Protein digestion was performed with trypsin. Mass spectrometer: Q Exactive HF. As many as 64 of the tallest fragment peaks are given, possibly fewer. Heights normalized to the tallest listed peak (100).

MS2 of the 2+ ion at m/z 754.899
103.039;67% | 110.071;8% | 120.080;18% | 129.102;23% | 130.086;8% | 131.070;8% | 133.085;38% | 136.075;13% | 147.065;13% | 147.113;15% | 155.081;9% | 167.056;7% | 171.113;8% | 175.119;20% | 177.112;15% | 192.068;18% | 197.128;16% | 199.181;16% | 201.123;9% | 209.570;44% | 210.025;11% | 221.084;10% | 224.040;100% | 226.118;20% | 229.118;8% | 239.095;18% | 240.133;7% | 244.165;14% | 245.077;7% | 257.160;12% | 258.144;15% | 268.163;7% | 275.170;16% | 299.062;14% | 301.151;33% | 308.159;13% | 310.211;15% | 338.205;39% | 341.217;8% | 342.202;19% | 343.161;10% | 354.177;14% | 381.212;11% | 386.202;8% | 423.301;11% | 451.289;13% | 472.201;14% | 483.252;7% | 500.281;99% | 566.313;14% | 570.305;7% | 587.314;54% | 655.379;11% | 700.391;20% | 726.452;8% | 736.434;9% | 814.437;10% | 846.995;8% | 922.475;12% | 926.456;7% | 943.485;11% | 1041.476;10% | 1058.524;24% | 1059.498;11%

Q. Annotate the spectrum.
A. 500.281 = y4, 587.314 = y5, 338.205 = b3, 1058.524 = y9, 129.102 = y1-H2O, 700.391 = y6, 342.202 = LLD internal, 197.128 = a2, 275.170 = y2, 147.113 = y1, 310.211 = a3, 258.144 = y2-NH3, 354.177 = PQQ internal, 566.313 = b5, 472.201 = LDEN internal, 451.289 = b4, 257.160 = y2-H2O, 922.475 = b8, 943.485 = y8, 1041.476 = y9-NH3, 814.437 = y7, 386.202 = y3-NH3, 130.086 = y1-NH3, 483.252 = y4-NH3, 926.456 = y8-NH3

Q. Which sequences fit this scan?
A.
1) [Gln->pyro-Glu]-QLLLDENLSPQQK	99%

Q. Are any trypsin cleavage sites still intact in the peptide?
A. None.

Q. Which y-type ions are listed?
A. y1, y2, y4, y5, y6, y7, y8 and y9.

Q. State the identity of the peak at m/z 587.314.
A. Identity of m/z 587.314: y5 - the last 5 residues (SPQQK), charge 1+.

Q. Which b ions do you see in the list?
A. b3, b4, b5 and b8.